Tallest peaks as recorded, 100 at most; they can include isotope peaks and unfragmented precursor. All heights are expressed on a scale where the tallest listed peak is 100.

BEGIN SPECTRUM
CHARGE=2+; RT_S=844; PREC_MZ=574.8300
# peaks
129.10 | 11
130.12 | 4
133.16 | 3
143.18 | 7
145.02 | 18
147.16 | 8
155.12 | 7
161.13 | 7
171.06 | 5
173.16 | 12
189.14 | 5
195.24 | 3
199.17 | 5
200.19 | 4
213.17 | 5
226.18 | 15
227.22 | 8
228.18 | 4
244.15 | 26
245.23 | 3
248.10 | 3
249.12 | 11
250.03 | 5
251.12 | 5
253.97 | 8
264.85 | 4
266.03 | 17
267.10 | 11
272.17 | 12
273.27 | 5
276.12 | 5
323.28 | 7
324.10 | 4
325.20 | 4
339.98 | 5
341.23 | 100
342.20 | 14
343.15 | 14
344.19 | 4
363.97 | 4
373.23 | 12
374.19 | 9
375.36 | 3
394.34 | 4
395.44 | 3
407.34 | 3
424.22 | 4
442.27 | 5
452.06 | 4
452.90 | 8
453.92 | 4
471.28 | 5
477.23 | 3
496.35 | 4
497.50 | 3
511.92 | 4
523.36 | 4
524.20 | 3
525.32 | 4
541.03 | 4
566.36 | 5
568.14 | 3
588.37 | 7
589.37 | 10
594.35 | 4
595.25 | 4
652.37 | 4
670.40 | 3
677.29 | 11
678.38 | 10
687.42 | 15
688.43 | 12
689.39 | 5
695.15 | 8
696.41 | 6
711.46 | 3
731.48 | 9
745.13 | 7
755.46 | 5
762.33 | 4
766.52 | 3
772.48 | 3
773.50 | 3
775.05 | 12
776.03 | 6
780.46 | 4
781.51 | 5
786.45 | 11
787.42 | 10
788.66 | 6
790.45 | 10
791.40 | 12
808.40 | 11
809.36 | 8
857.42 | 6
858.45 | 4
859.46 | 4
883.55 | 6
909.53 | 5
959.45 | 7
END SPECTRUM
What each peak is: y1 147.16, y2 244.15, y3 341.23, y7 755.46, y8 883.55, b2 266.03, b5 594.35, b7 808.40, y1-H2O 129.10, y2-H2O 226.18, b2-H2O 248.10, b2-NH3 249.12, b4-H2O 477.23, b6-H2O 677.29, b7-H2O 790.45, b7-NH3 791.40
ID: HQQTVTIPPK
Estimated confidence: 0.80

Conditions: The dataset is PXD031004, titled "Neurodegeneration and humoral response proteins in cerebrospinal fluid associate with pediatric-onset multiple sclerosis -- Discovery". The material is from Homo sapiens. Sample conditions: material: cerebrospinal fluid; time: first demyelinating attack. Cleaved with trypsin. Mass spectrometer used: Orbitrap Fusion. Low-resolution MS/MS; allow 0.5 m/z on fragment masses.